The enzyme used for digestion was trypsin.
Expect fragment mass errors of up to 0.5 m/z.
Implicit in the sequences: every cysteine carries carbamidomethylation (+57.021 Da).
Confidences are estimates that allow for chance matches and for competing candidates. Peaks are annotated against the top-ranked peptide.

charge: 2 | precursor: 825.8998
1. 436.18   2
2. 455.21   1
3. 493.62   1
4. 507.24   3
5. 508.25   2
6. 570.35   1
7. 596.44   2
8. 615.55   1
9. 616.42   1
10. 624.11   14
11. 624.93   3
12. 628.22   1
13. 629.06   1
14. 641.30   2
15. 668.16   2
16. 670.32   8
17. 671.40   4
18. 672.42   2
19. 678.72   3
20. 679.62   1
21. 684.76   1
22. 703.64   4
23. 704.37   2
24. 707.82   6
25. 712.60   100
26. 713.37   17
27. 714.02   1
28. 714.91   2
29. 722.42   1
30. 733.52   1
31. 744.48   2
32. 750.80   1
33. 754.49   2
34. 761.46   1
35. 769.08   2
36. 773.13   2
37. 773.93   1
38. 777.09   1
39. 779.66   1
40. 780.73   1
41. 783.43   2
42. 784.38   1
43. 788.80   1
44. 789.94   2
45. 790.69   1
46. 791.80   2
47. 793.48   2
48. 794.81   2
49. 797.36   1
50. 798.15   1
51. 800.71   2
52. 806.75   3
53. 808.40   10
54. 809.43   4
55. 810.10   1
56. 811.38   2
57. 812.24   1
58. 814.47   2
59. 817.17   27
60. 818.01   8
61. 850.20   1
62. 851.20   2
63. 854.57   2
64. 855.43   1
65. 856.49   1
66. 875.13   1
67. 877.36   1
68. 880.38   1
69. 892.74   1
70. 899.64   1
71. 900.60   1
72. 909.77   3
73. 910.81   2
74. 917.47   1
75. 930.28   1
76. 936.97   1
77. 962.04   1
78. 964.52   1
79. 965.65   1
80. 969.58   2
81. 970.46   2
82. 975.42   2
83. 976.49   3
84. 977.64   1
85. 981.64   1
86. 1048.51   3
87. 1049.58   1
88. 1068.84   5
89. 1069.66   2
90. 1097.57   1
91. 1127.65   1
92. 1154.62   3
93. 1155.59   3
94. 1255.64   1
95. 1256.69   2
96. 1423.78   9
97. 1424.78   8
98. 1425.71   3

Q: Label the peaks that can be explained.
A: 436.18 (y3); 507.24 (y4); 670.32 (y5); 671.40 (y5 isotope); 712.60 (y13++); 783.43 (y6); 817.17 (precursor-H2O++); 854.57 (y7); 855.43 (y7 isotope); 969.58 (y8); 970.46 (y8 isotope); 1154.62 (y10); 1155.59 (y10 isotope); 1423.78 (y13); 1424.78 (y13 isotope)

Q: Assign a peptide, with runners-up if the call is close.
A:
- QVPATGQDAIYATCR, 99%

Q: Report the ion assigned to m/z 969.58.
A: The ion y8 gives the peak at m/z 969.58; it corresponds to the last 8 residues (DAIYATCR), charge 1+.

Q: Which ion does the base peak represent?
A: You are looking at y13++ at m/z 712.60, which corresponds to the last 13 residues (PATGQDAIYATCR), charge 2+.

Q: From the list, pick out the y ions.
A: y3, y4, y5, y6, y7, y8, y10 and y13.

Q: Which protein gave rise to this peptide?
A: Beta-adaptin appendage C-terminal subdomain domain-containing protein (CHLRE_11g478156v5, A0A2K3D8H2), residues 796 to 810.